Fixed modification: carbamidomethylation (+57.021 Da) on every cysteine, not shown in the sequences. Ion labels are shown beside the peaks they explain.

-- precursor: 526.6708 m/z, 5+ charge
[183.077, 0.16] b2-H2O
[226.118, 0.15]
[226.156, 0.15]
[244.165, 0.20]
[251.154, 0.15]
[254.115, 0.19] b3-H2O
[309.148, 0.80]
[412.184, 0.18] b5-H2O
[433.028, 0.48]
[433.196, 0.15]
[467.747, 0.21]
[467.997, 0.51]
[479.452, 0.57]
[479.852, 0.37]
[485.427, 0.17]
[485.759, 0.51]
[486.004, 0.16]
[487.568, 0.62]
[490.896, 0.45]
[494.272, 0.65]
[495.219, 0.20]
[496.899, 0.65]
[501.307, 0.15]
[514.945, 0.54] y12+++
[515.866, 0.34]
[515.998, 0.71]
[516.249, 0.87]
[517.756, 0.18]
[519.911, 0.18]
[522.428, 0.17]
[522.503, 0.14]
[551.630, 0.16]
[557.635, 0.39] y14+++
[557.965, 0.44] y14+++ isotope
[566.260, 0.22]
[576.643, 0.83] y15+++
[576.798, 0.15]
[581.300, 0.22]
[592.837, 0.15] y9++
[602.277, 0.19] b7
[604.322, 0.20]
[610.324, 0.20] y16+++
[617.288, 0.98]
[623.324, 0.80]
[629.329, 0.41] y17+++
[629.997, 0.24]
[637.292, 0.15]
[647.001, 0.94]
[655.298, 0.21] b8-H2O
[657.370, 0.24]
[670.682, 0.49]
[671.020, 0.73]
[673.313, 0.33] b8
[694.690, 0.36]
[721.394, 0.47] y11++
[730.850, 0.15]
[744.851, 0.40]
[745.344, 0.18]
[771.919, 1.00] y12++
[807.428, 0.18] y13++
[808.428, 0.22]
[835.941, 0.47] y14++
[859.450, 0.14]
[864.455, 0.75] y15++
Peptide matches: {"EAAGTTAAAGTGGATEQPPRHREHKK": "90%"}
Modifications: none
Calculated mass: 2628.3117 Da
Error: +2.3 ppm
Cleavages seen: 10 of 25
Protein: U4/U6.U5 tri-snRNP-associated protein 1 (SART1, O43290)
Protein's organism: Homo sapiens
Order not fixed by the main ion series: E1-A7, E16-Q17, P18-K26

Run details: organism=Homo sapiens. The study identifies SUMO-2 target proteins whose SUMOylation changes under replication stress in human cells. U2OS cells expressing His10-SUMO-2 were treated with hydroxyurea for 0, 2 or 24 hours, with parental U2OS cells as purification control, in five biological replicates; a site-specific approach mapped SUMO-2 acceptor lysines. Cleavage enzyme: trypsin. MS2 fragmentation method: HCD.